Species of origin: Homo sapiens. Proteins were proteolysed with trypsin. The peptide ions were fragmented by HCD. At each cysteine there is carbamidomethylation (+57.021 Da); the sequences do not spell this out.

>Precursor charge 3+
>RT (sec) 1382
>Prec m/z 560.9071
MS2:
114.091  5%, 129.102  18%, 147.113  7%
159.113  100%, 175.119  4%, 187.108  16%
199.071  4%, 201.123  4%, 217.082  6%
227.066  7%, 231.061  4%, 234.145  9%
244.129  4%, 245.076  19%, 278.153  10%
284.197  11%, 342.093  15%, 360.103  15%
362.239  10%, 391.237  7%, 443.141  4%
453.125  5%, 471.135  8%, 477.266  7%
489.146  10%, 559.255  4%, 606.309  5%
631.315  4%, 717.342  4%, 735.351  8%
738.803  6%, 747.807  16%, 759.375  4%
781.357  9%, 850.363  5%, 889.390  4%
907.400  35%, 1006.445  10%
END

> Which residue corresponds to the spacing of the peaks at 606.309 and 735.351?
Gap: 129.042 | Match: glutamate (E) | Residue mass: 129.043

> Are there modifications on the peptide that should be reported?
No reportable modification.

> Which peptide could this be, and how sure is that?
SVEDDEVGDEEDKSK (almost certain, 99%)

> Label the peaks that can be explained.
| m/z | ion |
|---|---|
| 159.113 | a2+ |
| 907.400 | y8+ |
| 245.076 | internal ED |
| 129.102 | y1-H2O+ |
| 187.108 | b2+ |
| 747.807 | y13++ |
| 342.093 | internal EDD-H2O |
| 360.103 | internal EDD |
| 489.146 | internal EDDE |
| 362.239 | y3+ |
| 234.145 | y2+ |
| 735.351 | y6+ |
| 147.113 | y1+ |
| 227.066 | internal ED-H2O |
| 477.266 | y4+ |
| 738.803 | y13-H2O++ |
| 217.082 | internal ED-CO |
| 606.309 | y5+ |
| 889.390 | y8-H2O+ |
| 231.061 | internal DD |
| 244.129 | internal DK |
| 559.255 | y10-H2O++ |
| 717.342 | y6-H2O+ |

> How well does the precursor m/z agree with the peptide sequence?
The theoretical value, m/z 560.9076, yields a relative error of -0.9 ppm.